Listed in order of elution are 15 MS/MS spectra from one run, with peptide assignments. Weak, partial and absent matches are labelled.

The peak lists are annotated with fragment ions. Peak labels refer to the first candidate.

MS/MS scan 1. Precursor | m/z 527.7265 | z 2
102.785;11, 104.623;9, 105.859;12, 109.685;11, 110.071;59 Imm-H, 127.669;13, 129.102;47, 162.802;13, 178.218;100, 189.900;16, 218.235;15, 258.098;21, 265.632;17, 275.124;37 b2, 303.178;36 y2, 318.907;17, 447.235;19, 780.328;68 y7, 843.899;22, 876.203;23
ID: HHSGSMDQR
Posterior probability: 0.60
Could also be: none found

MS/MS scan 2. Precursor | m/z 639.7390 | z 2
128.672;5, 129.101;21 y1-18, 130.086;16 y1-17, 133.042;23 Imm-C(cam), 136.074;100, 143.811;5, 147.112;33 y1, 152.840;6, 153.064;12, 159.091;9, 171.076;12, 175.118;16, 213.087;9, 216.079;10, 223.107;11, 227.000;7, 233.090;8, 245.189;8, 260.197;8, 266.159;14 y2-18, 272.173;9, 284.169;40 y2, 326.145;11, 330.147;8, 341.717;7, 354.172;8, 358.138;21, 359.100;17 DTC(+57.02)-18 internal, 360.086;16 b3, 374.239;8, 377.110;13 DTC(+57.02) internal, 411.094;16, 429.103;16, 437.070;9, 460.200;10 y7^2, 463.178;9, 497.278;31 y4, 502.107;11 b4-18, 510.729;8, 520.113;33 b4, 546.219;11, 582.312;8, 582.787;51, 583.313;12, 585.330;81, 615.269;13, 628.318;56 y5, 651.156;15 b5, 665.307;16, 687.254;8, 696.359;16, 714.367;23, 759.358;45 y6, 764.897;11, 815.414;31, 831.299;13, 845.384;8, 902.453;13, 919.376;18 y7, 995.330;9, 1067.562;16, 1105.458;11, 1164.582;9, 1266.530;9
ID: C(+39.99)DTC(+57.02)MMNVHK
Posterior probability: 0.75
Could also be: none found

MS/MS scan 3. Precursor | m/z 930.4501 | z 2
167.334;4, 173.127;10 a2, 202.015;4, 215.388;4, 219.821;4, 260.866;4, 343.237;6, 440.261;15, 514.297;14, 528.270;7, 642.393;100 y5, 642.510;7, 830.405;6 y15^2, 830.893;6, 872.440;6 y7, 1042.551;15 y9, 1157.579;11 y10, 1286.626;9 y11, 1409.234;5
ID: SLSGTQEDGLDDPRLEK
Posterior probability: 0.90
Could also be: none found
Error: -2.8 ppm
Cleavages seen: 6 of 16
Residues the ladder does not order: S1-L2, S3-Q6, G9-L10, P13-K17

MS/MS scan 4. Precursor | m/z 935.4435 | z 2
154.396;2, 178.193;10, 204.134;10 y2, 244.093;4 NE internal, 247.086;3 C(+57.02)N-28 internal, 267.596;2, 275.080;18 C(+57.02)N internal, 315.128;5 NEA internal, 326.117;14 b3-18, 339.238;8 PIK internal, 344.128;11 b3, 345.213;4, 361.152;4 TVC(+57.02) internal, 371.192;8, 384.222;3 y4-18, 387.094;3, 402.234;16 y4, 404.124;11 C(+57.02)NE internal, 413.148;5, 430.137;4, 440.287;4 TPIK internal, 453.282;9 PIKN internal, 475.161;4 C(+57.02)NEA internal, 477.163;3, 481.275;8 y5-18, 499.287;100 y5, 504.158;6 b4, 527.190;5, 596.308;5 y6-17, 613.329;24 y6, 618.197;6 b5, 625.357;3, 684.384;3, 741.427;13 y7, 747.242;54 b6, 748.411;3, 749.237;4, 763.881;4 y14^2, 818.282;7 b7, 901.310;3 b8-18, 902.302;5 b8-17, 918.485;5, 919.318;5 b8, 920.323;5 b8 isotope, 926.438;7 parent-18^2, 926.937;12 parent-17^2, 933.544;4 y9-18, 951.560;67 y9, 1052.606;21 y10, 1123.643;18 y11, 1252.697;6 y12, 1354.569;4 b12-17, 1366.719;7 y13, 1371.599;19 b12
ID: C(+39.99)TVC(+57.02)NEATPIKNPPTGK
Posterior probability: 0.70
Could also be: none found

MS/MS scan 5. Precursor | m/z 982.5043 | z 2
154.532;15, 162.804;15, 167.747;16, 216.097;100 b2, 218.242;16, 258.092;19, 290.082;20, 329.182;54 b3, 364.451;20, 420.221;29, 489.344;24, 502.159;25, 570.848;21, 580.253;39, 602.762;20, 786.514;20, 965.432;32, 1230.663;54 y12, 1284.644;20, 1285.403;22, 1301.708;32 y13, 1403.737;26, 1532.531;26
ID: QSLNM(+15.99)AAVGITENVKGDAK selected as M+2
Posterior probability: 0.50
Could also be: none found

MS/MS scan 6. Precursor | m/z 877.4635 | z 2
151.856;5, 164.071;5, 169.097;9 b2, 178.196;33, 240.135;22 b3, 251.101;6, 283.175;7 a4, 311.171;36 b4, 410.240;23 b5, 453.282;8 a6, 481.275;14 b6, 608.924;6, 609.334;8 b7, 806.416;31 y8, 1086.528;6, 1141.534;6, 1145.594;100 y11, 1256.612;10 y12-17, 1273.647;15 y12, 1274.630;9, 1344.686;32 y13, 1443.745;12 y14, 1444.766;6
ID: PAAAVAQPLEPGPGPPER
Posterior probability: 0.90
Could also be: none found
Error: -2.0 ppm
Cleavages seen: 7 of 17
Residues the ladder does not order: P1-A2, P8-E10, P11-R18

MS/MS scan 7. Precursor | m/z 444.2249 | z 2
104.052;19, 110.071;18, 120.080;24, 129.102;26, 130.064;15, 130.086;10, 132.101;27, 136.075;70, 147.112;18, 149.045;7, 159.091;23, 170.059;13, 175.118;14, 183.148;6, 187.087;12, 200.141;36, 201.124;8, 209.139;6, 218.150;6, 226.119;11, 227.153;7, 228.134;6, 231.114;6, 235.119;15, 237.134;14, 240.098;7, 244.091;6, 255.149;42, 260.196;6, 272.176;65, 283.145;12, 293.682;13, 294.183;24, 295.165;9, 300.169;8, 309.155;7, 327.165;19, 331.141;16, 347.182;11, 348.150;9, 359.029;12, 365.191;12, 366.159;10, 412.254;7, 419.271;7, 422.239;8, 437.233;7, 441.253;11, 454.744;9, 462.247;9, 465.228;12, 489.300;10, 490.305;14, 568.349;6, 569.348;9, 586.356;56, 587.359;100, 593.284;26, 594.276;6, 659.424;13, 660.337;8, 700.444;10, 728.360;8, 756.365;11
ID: no peptide assigned

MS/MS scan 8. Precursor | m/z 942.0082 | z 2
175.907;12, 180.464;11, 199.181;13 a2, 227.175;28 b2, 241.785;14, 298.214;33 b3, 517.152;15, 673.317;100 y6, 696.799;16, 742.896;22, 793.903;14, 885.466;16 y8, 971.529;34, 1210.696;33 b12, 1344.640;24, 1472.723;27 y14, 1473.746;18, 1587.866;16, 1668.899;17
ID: ILAIGASEDKLVPADNEK
Posterior probability: 0.90
Could also be: none found
Error: -1.5 ppm
Cleavages seen: 5 of 17
Residues the ladder does not order: G5-K10, L11-V12, P13-K18

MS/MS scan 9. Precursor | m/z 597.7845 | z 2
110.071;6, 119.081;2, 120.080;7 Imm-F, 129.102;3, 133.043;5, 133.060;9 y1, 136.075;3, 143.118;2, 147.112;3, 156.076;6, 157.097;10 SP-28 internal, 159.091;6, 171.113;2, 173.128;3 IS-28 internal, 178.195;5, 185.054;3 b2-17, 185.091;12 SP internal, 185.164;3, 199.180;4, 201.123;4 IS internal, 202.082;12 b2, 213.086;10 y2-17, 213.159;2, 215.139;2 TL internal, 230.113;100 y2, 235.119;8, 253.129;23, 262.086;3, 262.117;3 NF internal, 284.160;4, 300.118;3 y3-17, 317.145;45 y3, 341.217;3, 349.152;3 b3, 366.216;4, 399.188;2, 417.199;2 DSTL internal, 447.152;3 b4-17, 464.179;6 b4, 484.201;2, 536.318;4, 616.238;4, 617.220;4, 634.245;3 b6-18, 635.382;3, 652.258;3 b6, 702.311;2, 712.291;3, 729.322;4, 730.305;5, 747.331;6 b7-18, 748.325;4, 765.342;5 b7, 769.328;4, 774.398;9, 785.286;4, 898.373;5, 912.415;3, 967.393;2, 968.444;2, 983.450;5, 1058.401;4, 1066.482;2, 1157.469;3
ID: SNFDSTLISPN
Posterior probability: 0.99
Could also be: none found
Error: -1.7 ppm
Cleavages seen: 8 of 10
Residues the ladder does not order: S1-N2, S5-T6

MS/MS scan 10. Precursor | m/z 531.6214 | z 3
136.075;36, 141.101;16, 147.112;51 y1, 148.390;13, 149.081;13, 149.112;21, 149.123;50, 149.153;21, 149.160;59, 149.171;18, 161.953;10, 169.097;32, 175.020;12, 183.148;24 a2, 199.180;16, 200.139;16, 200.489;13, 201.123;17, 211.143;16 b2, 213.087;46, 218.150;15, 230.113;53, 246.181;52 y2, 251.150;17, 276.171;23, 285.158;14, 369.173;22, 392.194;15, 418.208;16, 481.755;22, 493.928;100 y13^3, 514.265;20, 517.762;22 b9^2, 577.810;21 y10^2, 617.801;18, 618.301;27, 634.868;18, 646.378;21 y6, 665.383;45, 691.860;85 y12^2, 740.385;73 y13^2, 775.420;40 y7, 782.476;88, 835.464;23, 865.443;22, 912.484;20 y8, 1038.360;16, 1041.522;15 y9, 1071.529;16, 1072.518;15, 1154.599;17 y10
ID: LPN(+0.98)LLEHESLAEVK
Posterior probability: 0.95
Could also be: none found
Error: -2.1 ppm
Cleavages seen: 10 of 13
Residues the ladder does not order: N3-L4, L10-E12

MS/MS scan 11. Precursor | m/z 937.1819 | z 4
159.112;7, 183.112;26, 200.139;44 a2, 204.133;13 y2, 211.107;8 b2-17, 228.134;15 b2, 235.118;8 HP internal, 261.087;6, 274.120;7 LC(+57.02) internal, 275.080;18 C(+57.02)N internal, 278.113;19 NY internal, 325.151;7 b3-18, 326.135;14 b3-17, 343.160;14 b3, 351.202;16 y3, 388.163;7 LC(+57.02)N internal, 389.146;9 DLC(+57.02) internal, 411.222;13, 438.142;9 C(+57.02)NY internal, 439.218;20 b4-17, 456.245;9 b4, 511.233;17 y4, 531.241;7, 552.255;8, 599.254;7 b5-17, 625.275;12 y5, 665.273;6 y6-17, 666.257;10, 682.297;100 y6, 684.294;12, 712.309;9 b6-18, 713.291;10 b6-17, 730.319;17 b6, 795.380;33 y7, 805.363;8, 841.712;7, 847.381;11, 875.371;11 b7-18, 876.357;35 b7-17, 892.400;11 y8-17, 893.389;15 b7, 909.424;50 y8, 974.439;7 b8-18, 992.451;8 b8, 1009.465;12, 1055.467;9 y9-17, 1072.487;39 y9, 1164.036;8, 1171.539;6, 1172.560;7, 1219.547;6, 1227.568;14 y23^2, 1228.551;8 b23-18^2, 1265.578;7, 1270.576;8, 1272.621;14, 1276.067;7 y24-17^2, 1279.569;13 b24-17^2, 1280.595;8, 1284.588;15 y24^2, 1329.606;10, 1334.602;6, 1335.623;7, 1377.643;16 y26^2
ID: QVDLC(+57.02)NYVSVNGATAHPHIEND(-18.01)GTVYNIGNC(+57.02)FGK
Posterior probability: 0.45
Could also be: QVDLC(+57.02)NYVSVNGAT(-18.01)AHPHIENDGTVYNIGNC(+57.02)FGK, 0.20; QVDLC(+57.02)NYVSVNGATAHPHIENDGT(-18.01)VYNIGNC(+57.02)FGK, 0.10; QVDLC(+57.02)NYVSVNGATAHPHIE(-18.01)NDGTVYNIGNC(+57.02)FGK, 0.10
The site of the modification is ambiguous.

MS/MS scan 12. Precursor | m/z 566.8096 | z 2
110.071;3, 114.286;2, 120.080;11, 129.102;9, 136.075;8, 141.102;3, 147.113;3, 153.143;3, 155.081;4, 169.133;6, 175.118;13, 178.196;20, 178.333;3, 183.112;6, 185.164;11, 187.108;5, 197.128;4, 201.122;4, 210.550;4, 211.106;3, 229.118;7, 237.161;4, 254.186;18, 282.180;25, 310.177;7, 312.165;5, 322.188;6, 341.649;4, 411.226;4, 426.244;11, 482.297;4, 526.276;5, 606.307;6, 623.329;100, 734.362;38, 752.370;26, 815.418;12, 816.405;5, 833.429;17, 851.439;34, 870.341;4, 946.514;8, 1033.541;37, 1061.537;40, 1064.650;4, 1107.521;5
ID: none found

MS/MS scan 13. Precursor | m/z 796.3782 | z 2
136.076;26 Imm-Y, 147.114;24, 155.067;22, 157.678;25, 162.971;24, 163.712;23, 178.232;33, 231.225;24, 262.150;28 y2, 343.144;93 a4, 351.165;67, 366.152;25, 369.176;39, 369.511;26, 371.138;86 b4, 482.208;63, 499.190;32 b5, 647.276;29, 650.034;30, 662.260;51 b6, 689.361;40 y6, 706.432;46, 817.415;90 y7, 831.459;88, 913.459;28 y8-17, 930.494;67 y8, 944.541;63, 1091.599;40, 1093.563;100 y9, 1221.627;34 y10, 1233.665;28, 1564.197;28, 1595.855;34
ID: C(+39.99)GGIQYLQNAIESR
Posterior probability: 0.35
Could also be: none found

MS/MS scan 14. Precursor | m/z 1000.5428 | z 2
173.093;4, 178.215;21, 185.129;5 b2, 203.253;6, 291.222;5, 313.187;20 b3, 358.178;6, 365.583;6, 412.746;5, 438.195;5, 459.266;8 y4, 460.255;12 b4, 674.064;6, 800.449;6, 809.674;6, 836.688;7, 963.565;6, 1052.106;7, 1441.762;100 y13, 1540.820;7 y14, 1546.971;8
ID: ALQFVPETQVSLLDNGLR
Posterior probability: 0.90
Could also be: none found
Error: -1.4 ppm
Cleavages seen: 5 of 17
Residues the ladder does not order: A1-L2, P6-D14, N15-R18

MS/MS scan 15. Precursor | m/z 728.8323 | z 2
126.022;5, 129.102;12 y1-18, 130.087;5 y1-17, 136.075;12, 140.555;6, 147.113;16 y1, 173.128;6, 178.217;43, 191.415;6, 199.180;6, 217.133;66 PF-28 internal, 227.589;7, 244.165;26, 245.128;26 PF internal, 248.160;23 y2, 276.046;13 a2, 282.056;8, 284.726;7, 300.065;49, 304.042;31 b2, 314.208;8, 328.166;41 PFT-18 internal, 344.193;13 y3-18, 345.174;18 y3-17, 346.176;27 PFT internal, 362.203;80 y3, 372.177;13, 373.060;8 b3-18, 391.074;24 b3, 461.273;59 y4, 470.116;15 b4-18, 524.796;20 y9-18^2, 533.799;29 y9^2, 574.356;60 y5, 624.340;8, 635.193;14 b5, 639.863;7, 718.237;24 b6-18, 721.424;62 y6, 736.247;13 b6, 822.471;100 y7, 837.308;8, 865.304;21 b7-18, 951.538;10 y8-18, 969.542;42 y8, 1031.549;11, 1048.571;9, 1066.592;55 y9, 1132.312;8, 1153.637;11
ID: C(+39.99)C(+57.02)SPFTFLVNTK
Posterior probability: 0.90
Could also be: none found
Error: -1.8 ppm
Cleavages seen: 10 of 11
Residues the ladder does not order: C1-C2

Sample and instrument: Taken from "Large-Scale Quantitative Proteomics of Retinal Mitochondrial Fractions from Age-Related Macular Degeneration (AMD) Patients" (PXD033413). The sample was sourced from Homo sapiens. Recorded for this sample: material: retinal pigment epithelium, organelle-enriched fraction; clinical group: early AMD (Minnesota Grading System stage 2). enzyme=trypsin. Spectra were acquired on Orbitrap Fusion Lumos.